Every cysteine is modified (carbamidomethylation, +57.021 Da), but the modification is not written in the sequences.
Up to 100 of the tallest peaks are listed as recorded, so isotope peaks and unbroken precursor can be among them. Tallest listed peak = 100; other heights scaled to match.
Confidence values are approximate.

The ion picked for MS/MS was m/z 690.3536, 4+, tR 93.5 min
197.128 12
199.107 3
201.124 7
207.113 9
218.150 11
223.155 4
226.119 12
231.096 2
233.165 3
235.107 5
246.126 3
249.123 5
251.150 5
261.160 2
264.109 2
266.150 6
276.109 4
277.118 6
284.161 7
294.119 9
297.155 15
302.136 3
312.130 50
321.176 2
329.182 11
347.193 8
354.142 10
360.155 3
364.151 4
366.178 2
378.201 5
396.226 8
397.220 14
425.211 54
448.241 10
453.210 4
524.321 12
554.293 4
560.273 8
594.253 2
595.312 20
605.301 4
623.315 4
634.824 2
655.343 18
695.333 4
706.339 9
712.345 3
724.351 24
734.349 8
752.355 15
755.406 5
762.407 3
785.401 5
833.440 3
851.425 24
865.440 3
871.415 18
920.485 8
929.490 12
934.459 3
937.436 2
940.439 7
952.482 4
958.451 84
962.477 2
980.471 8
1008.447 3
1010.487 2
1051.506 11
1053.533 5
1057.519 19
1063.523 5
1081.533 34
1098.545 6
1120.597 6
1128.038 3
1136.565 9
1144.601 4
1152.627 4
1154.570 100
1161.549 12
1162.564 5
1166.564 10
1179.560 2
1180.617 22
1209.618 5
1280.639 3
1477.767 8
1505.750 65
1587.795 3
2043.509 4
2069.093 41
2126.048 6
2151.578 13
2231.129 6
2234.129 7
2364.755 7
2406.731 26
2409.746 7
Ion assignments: 218.150 (y2 +AK); 347.193 (y3 +E); 448.241 (y4 +T); 595.312 (y5 +F); 724.351 (y6 +E); 871.415 (y7 +F); 958.451 (y8 +S); 1057.519 (y9 +V); 1154.570 (y10 +P); 312.130 (b3 +SSH); 425.211 (b4 +L); 623.315 (b6 +PT); 752.355 (b7 +E); 851.425 (b8 +V); 952.482 (b9 +T); 1209.618 (b11 +EK); 605.301 (b11(2+)); 1505.750 (b14 +PQA); 201.124 (y2-NH3); 329.182 (y3-H2O); 706.339 (y6-H2O); 940.439 (y8-H2O); 1136.565 (y10-H2O); 294.119 (b3-H2O); 734.349 (b7-H2O); 934.459 (b9-H2O); 1587.795 (b15-NH3); 397.220 (a4); 1477.767 (a14); 197.128 (VP internal); 199.107 (PT internal); 207.113 (SF-CO internal); 223.155 (HL-CO internal); 226.119 (PQ internal); 231.096 (TE internal); 235.107 (SF internal); 249.123 (FT internal); 251.150 (HL internal); 266.150 (PVS-H2O internal); 277.118 (FE internal); 284.161 (PVS internal); 297.155 (PQA internal); 302.136 (TEA internal); 364.151 (SFE internal); 396.226 (PQAV internal); 560.273 (PVSFE internal)
Call: SSHLPTEVTEKPQAVPVSFEFTEAK
Confidence: near certain, 99%
Modified residues: none
Calculated monoisotopic mass: 2757.3861 Da
Precursor mass error: -0.3 ppm
Protein match: Microtubule-associated protein 1B (Map1b, P15205)
Protein positions: 1338-1362

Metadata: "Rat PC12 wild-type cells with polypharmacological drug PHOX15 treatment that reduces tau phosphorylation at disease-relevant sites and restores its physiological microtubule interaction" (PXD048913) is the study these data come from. Source species: Rattus norvegicus. Enzyme: trypsin. The mass spectrometer used for acquisition was Q Exactive.